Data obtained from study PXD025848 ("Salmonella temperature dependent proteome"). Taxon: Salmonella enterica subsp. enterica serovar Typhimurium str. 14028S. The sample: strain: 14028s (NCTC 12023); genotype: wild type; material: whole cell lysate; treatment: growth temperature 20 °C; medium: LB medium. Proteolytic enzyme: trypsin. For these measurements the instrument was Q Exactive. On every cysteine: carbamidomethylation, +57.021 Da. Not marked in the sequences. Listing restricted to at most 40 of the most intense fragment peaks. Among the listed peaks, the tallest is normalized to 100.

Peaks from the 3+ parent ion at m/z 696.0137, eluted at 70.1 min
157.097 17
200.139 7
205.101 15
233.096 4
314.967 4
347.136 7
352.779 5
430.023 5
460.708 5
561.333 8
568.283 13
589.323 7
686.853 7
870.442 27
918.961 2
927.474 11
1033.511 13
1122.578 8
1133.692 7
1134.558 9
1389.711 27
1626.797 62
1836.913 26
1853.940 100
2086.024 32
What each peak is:
- y14, 1626.797
- y15^2, 870.442
- y16, 1853.940
- y16^2, 927.474
- b2, 233.096
- b3, 347.136
- y16-NH3, 1836.913
- y16-NH3^2, 918.961
- a2, 205.101
- parent, 2086.024
Likeliest peptide: TMNLGTVSEERRSVESYK
Estimated confidence: tentative